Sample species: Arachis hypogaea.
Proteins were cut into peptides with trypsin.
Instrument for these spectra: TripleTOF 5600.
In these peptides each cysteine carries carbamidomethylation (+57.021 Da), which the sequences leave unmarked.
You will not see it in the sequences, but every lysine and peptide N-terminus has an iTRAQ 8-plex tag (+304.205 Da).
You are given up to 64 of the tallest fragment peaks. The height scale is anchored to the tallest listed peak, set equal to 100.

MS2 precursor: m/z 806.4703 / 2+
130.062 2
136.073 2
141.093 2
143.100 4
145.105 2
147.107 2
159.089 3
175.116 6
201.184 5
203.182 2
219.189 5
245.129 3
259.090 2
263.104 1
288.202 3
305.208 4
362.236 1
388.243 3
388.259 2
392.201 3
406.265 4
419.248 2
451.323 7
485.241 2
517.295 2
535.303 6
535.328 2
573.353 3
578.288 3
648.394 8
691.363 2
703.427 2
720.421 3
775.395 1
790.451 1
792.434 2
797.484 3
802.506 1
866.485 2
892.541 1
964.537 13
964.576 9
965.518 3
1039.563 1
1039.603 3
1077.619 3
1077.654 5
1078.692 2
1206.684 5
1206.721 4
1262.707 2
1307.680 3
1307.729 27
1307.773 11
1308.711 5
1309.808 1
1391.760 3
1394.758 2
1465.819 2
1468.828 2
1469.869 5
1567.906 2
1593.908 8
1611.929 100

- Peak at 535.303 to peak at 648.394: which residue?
  A difference of 113.091 is observed; it matches leucine or isoleucine (L/I), residue mass 113.084.

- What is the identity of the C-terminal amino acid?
  R, arginine.

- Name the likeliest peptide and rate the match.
  TELPFFWVLR, probability 99%

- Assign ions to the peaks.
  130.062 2 ?
136.073 2 ?
141.093 2 ?
143.100 4 ?
145.105 2 ?
147.107 2 ?
159.089 3 immonium W
175.116 6 y1
201.184 5 ?
203.182 2 ?
219.189 5 ?
245.129 3 ?
259.090 2 ?
263.104 1 ?
288.202 3 y2
305.208 4 ?
362.236 1 ?
388.243 3 ?
388.259 2 ?
392.201 3 ?
406.265 4 b1
419.248 2 ?
451.323 7 ?
485.241 2 ?
517.295 2 b2-H2O
535.303 6 b2
535.328 2 ?
573.353 3 y4
578.288 3 ?
648.394 8 b3
691.363 2 ?
703.427 2 ?
720.421 3 y5
775.395 1 ?
790.451 1 ?
792.434 2 ?
797.484 3 ?
802.506 1 ?
866.485 2 ?
892.541 1 ?
964.537 13 y7
964.576 9 ?
965.518 3 ?
1039.563 1 b6
1039.603 3 ?
1077.619 3 y8
1077.654 5 ?
1078.692 2 ?
1206.684 5 y9
1206.721 4 ?
1262.707 2 ?
1307.680 3 ?
1307.729 27 ?
1307.773 11 ?
1308.711 5 ?
1309.808 1 ?
1391.760 3 ?
1394.758 2 ?
1465.819 2 ?
1468.828 2 ?
1469.869 5 ?
1567.906 2 ?
1593.908 8 ?
1611.929 100 p

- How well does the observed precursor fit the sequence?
  That is an error of +8.2 ppm, since the calculated m/z is 806.4637.

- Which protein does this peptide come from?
  Glycosyltransferase (Ahy_B03g062857, A0A444ZVQ8), residues 306 to 315; it is shared, with other genes numbering 1.

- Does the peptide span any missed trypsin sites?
  It has none.